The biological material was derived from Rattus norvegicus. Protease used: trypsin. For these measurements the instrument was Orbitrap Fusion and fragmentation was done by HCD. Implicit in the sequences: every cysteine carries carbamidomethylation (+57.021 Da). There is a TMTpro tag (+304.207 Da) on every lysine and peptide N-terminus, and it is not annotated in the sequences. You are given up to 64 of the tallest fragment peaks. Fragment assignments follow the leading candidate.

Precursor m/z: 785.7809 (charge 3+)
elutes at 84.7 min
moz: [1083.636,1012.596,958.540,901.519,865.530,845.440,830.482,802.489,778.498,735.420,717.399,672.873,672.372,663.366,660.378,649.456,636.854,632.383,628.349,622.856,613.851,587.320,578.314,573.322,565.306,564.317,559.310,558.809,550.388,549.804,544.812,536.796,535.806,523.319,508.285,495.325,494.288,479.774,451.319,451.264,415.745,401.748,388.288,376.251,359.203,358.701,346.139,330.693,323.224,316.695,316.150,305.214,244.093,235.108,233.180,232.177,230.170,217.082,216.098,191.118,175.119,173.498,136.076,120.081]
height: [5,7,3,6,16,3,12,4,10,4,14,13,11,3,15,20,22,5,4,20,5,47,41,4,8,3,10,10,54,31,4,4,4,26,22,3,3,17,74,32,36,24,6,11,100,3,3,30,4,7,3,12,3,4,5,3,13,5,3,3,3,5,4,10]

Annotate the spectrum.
{"y1": 451.319, "y2": 550.388, "y3": 649.456, "y4": 778.498, "y5": 865.530, "y6": 1012.596, "y7": 1083.636, "b1": 376.251, "b2": 523.319, "b3": 660.378, "b3 2+": 330.693, "b4": 717.399, "b4 2+": 359.203, "b5": 830.482, "b5 2+": 415.745, "b6": 901.519, "b6 2+": 451.264, "b7": 958.540, "b7 2+": 479.774, "b8 2+": 508.285, "b9 2+": 558.809, "b10 2+": 587.320, "b11 2+": 636.854, "b12 2+": 672.372, "b9-H2O 2+": 549.804, "b10-H2O 2+": 578.314, "b12-H2O 2+": 663.366, "a2": 495.325, "a3": 632.383, "a5": 802.489, "internal GGT": 216.098, "internal SE": 217.082, "internal FS": 235.108, "internal SEV": 316.150, "Imm-F": 120.081, "cleaved tag": 305.214, "b9 2+ 13C": 559.310, "b12 2+ 13C": 672.873}

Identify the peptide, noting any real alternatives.
AFHGLAGGTGVAFSEVVK
Estimated probability: 99%

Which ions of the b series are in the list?
b1, b2, b3, b4, b5, b6, b7, b8, b9, b10, b11 and b12.

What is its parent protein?
Xylulose kinase (Xylb, Q3MIF4), residues 477 to 494.